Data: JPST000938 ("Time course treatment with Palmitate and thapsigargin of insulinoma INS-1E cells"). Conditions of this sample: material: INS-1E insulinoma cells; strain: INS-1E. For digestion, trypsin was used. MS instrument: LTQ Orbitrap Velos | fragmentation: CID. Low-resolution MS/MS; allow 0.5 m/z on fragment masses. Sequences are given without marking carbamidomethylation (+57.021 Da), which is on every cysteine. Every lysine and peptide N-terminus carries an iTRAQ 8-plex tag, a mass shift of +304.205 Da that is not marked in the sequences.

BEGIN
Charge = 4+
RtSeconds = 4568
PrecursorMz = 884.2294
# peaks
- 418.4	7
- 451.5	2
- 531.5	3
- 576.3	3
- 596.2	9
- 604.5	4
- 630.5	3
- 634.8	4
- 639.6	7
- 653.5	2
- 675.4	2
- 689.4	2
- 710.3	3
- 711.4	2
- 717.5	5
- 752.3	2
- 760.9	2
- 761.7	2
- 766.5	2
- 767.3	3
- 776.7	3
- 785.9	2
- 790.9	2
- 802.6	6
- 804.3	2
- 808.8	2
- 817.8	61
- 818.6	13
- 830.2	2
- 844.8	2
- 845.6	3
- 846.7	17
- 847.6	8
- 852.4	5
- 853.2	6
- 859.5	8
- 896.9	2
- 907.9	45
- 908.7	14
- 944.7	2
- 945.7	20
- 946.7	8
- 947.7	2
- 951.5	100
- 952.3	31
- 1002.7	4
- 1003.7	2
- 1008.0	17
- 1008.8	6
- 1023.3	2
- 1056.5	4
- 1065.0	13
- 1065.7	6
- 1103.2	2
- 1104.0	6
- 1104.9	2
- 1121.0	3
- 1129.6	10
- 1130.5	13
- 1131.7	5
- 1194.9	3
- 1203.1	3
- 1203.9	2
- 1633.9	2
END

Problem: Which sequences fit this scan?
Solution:
  IGELEVGQM[Oxidation]ENISPGQIIDEPIRPVNIPR	high, 99%

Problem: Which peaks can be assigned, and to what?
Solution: 531.5 y9 2+; 596.2 y10 2+; 907.9 y16 2+; 951.5 y17 2+; 1008.0 y18 2+; 1065.0 y19 2+; 1129.6 y20 2+; 418.4 b1; 604.5 b3; 717.5 b4; 846.7 b5; 945.7 b6; 1002.7 b7; 1130.5 b8; 817.8 b12 2+; 847.6 b5 13C; 1003.7 b7 13C; 1131.7 b8 13C

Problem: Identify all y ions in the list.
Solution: y9, y10, y16, y17, y18, y19 and y20.